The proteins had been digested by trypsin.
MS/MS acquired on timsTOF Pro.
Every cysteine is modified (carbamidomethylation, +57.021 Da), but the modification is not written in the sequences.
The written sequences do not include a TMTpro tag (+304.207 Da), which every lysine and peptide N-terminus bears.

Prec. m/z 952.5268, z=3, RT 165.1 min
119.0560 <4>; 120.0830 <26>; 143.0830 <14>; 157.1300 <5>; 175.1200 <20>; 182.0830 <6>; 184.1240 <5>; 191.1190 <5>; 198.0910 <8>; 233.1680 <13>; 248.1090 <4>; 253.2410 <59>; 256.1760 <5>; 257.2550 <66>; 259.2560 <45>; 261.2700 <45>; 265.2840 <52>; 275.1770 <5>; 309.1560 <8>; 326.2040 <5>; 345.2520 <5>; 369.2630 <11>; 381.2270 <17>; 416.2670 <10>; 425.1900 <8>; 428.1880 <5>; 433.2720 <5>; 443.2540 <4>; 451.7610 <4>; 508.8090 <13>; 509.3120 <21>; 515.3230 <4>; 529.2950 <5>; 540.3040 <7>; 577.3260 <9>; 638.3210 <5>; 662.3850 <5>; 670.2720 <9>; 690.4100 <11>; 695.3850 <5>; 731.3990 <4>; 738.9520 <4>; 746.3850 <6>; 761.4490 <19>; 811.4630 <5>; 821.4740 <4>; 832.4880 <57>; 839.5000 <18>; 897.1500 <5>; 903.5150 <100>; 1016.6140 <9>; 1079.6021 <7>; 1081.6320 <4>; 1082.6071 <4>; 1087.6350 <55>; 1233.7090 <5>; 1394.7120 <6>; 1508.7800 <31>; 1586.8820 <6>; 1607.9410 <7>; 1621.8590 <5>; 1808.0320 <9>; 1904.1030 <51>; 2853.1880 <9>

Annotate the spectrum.
175.1200 is y1 | 416.2670 is y3 | 515.3230 is y4 | 839.5000 is y7 | 1081.6320 is y9 | 1508.7800 is y13 | 1621.8590 is y14 | 433.2720 is b1 | 577.3260 is b3 | 690.4100 is b4 | 761.4490 is b5 | 832.4880 is b6 | 903.5150 is b7 | 1016.6140 is b8 | 1087.6350 is b9 | 1394.7120 is y12-NH3 | 746.3850 is y13-NH3^2+ | 120.0830 is F immonium

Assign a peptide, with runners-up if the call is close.
1) QGSIAAALAFLPDNTNQPNIVQLR (confidence 99%)

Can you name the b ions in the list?
b1, b3, b4, b5, b6, b7, b8 and b9.

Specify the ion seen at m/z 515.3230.
m/z: 515.3230 | Ion: y4 | Description: the last 4 residues (VQLR), charge 1+

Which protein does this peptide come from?
Protein transport protein Sec31A (Sec31a, A0A9J7KCA8), residues 760 to 783 (not unique: other genes encoding it, 1).